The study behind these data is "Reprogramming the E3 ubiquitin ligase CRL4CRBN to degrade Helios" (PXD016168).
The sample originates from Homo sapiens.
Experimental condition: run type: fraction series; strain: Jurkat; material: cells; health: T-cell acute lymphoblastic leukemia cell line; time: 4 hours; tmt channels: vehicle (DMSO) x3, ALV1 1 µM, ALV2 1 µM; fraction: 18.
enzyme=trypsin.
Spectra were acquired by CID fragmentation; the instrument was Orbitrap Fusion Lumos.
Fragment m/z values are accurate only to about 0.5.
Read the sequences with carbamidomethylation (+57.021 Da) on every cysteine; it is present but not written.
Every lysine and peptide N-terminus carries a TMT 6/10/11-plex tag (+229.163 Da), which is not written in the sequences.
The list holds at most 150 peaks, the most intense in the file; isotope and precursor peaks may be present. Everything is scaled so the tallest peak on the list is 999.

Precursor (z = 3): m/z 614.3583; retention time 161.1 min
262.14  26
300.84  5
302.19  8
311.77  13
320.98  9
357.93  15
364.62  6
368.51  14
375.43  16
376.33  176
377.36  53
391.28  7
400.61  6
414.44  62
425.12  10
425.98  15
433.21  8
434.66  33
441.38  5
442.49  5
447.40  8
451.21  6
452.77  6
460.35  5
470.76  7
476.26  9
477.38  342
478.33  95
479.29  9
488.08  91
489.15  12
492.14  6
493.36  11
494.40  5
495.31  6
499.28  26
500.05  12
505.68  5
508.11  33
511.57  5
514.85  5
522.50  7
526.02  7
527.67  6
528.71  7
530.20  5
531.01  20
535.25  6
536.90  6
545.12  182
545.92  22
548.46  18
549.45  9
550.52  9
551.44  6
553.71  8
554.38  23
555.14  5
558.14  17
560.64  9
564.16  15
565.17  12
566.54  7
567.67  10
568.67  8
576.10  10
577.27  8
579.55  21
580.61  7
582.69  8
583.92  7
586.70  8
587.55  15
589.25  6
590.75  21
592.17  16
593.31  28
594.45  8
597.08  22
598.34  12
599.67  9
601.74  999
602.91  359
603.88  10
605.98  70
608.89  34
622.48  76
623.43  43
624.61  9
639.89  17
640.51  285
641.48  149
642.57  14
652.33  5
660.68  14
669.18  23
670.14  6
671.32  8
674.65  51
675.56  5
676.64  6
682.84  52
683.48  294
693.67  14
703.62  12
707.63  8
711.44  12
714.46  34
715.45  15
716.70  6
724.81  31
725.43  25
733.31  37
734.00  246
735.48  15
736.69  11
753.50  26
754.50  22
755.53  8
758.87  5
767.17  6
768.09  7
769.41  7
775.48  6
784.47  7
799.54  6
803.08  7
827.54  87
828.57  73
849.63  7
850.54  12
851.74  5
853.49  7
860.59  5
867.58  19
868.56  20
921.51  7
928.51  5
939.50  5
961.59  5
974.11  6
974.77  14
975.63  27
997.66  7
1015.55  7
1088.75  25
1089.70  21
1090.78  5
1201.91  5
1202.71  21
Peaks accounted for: 376.33 y1 | 477.38 y2 | 640.51 y3 | 753.50 y4 | 508.11 y6 2+ | 714.46 b4 | 827.54 b5 | 414.44 b5 2+ | 488.08 b6 2+ | 1088.75 b7 | 545.12 b7 2+ | 601.74 b8 2+ | 682.84 b9 2+ | 622.48 y3-H2O | 478.33 y2 isotope | 641.48 y3 isotope | 715.45 b4 isotope | 1089.70 b7 isotope
Suggested sequence: VQEQIFNLYTK [very strong]
Modifications: only the fixed ones
Chemical formula: C80[13C]8H139N17[15N]2O23
Calculated mass: 1840.0500 Da
Matched intensity: 52%
Bond coverage: 7 of 10
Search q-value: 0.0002
Taxon: Homo sapiens
Residues the ladder does not order: V1-Q4